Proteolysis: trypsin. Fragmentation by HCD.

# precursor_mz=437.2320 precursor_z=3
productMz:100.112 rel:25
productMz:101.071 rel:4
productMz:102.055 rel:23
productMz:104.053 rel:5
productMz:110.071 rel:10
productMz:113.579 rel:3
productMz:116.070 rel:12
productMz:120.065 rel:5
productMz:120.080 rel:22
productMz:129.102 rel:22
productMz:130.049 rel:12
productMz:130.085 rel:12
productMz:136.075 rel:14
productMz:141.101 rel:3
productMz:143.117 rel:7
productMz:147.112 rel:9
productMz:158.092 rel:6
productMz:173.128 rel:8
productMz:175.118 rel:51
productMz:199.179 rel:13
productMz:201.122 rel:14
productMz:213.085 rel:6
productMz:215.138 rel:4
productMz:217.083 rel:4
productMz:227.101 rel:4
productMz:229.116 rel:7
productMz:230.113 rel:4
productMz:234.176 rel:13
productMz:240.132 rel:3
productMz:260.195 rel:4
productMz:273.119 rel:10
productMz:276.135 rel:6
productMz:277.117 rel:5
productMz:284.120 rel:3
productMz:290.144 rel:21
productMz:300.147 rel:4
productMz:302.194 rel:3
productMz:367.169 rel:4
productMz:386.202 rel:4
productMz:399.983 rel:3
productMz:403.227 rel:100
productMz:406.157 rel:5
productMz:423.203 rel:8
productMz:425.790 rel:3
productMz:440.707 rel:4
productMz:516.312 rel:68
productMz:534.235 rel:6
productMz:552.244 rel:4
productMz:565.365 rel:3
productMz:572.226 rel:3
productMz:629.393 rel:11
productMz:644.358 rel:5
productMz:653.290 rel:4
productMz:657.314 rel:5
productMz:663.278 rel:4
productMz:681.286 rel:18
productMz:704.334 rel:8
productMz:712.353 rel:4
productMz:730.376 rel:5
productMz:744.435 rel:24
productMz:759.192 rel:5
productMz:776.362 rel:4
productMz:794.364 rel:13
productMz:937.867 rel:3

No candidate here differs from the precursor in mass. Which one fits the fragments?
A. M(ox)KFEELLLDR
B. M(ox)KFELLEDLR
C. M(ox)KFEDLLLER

A

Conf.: 99%
Explained peaks: 102.06 (Imm-E) | 104.05 (Imm-M) | 120.08 (Imm-F) | 158.09 (y1-NH3) | 175.12 (y1) | 201.12 (internal-LD-CO) | 229.12 (internal-LD) | 273.12 (y2-NH3) | 276.14 (b2) | 277.12 (internal-FE) | 290.14 (y2) | 386.20 (y3-NH3) | 403.23 (y3) | 406.16 (internal-FEE) | 423.20 (b3) | 516.31 (y4) | 534.24 (b4-H2O) | 552.24 (b4) | 629.39 (y5) | 653.29 (a5) | 663.28 (b5-H2O) | 681.29 (b5) | 730.38 (b6-CH4SO) | 776.36 (b6-H2O) | 794.36 (b6)